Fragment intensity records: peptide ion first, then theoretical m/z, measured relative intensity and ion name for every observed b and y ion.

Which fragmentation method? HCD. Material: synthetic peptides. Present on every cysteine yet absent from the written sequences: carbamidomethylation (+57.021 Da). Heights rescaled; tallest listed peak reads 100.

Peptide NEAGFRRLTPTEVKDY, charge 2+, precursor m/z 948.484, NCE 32
ion 182.081: 8 y1
ion 244.093: 44 b2
ion 297.108: 6 y2
ion 315.130: 14 b3
ion 372.151: 5 b4
ion 425.203: 42 y3
ion 523.281: 2 b9²⁺
ion 524.271: 11 y4
ion 622.331: 6 b11²⁺
ion 653.314: 3 y5
ion 675.321: 6 b6
ion 686.852: 50 b12²⁺
ion 736.386: 18 b13²⁺
ion 754.362: 3 y6
ion 791.423: 9 y13²⁺
ion 800.434: 51 b14²⁺
ion 826.941: 29 y14²⁺
ion 831.422: 5 b7
ion 851.415: 7 y7
ion 857.947: 100 b15²⁺
ion 952.462: 3 y8

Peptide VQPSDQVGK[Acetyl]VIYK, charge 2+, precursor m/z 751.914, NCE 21
ion 228.134: 22 b2
ion 310.176: 1 y2
ion 527.246: 1 b5
ion 638.351: 100 y11²⁺
ion 702.380: 2 y12²⁺
ion 749.456: 3 y6
ion 754.373: 2 b7
ion 848.524: 1 y7
ion 976.583: 1 y8
ion 1091.609: 1 y9
ion 1275.694: 36 y11

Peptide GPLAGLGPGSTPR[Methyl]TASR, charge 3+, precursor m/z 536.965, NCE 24
ion 155.081: 10 b2
ion 268.166: 13 b3
ion 339.203: 12 b4
ion 351.206: 1 y6²⁺
ion 396.224: 4 b5
ion 509.308: 12 b6
ion 522.283: 28 y10²⁺
ion 550.794: 72 y11²⁺
ion 566.330: 5 b7
ion 607.336: 23 y12²⁺
ion 635.847: 100 y13²⁺
ion 671.365: 64 y14²⁺
ion 727.907: 21 y15²⁺

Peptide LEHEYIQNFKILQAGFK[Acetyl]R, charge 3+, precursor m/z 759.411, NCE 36
ion 175.119: 18 y1
ion 243.134: 3 b2
ion 345.224: 4 y2
ion 380.193: 29 b3
ion 492.293: 5 y3
ion 509.235: 25 b4
ion 549.314: 28 y4
ion 551.840: 4 y9²⁺
ion 587.780: 2 b9²⁺
ion 620.352: 46 y5
ion 672.299: 30 b5
ion 682.396: 2 y11²⁺
ion 708.370: 2 b11²⁺
ion 746.425: 4 y12²⁺
ion 748.410: 54 y6
ion 785.383: 25 b6
ion 802.967: 5 y13²⁺
ion 861.494: 100 y7
ion 884.499: 5 y14²⁺
ion 913.441: 12 b7
ion 949.020: 2 y15²⁺
ion 974.578: 76 y8
ion 1017.550: 4 y16²⁺
ion 1027.484: 13 b8
ion 1102.673: 26 y9
ion 1174.553: 11 b9
ion 1249.742: 7 y10
ion 1363.784: 9 y11
ion 1491.843: 4 y12

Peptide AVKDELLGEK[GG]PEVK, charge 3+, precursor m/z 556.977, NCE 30
ion 147.113: 22 y1
ion 171.113: 11 b2
ion 236.642: 1 y4²⁺
ion 246.181: 28 y2
ion 272.142: 3 b5²⁺
ion 299.208: 2 b3
ion 328.684: 2 b6²⁺
ion 357.711: 8 y5²⁺
ion 375.224: 1 y3
ion 385.226: 3 b7²⁺
ion 413.737: 2 b8²⁺
ion 414.235: 7 b4
ion 422.232: 6 y6²⁺
ion 450.743: 24 y7²⁺
ion 472.277: 77 y4
ion 507.285: 15 y8²⁺
ion 543.277: 28 b5
ion 563.827: 2 y9²⁺
ion 599.327: 19 b10²⁺
ion 656.361: 80 b6
ion 685.862: 3 y11²⁺
ion 712.375: 4 b12²⁺
ion 714.414: 38 y5
ion 749.909: 40 y12²⁺
ion 761.909: 2 b13²⁺
ion 769.445: 14 b7
ion 799.443: 4 y13²⁺
ion 826.467: 7 b8
ion 843.457: 15 y6
ion 900.479: 100 y7
ion 955.509: 6 b9
ion 1013.563: 13 y8
ion 1126.647: 2 y9

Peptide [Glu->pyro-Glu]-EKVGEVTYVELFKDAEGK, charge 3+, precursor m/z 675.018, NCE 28
ion 147.113: 43 y1
ion 204.134: 63 y2
ion 240.134: 100 b2
ion 339.203: 60 b3
ion 397.706: 12 y7²⁺
ion 404.214: 16 y4
ion 454.248: 13 y8²⁺
ion 518.769: 11 y9²⁺
ion 519.241: 28 y5
ion 525.267: 28 b5
ion 568.303: 17 y10²⁺
ion 624.335: 20 b6
ion 647.336: 57 y6
ion 649.835: 17 y11²⁺
ion 700.359: 41 y12²⁺
ion 725.383: 14 b7
ion 749.893: 66 y13²⁺
ion 794.404: 45 y7
ion 810.419: 17 b14²⁺
ion 814.414: 16 y14²⁺
ion 842.925: 89 y15²⁺
ion 888.446: 22 b8
ion 892.459: 82 y16²⁺
ion 907.488: 32 y8
ion 910.459: 14 b16²⁺
ion 1036.531: 34 y9
ion 1135.599: 19 y10

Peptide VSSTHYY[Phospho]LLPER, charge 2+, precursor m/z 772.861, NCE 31
ion 175.119: 42 y1
ion 401.214: 75 y3
ion 512.246: 22 b5
ion 514.298: 14 y4
ion 585.771: 100 y8²⁺
ion 627.382: 19 y5
ion 636.295: 31 y9²⁺
ion 675.310: 15 b6
ion 679.811: 45 y10²⁺
ion 723.327: 67 y11²⁺
ion 870.412: 43 y6
ion 918.339: 15 b7
ion 1031.423: 22 b8
ion 1033.475: 76 y7
ion 1144.507: 28 b9
ion 1170.534: 26 y8

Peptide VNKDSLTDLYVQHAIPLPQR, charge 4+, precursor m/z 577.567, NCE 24
ion 175.119: 4 y1
ion 200.619: 6 y3²⁺
ion 214.119: 5 b2
ion 303.178: 1 y2
ion 305.687: 26 y5²⁺
ion 329.182: 2 b6²⁺
ion 379.706: 6 b7²⁺
ion 400.230: 48 y3
ion 437.219: 22 b8²⁺
ion 457.241: 2 b4
ion 466.277: 7 y8²⁺
ion 478.945: 2 y12³⁺
ion 493.761: 8 b9²⁺
ion 505.260: 8 b13³⁺
ion 513.314: 3 y4
ion 528.939: 10 b14³⁺
ion 530.307: 7 y9²⁺
ion 544.273: 4 b5
ion 550.970: 2 y14³⁺
ion 566.633: 1 b15³⁺
ion 575.293: 2 b10²⁺
ion 579.841: 32 y10²⁺
ion 598.984: 2 b16³⁺
ion 610.367: 100 y5
ion 657.357: 13 b6
ion 661.372: 80 y11²⁺
ion 698.716: 11 y18³⁺
ion 717.914: 25 y12²⁺
ion 723.451: 7 y6
ion 736.731: 17 y19³⁺
ion 757.386: 4 b13²⁺
ion 758.404: 5 b7
ion 775.428: 40 y13²⁺
ion 792.904: 40 b14²⁺
ion 794.488: 6 y7
ion 825.952: 22 y14²⁺
ion 849.446: 33 b15²⁺
ion 873.431: 25 b8
ion 931.547: 3 y8
ion 954.515: 10 b17²⁺
ion 986.515: 7 b9
ion 1059.606: 2 y9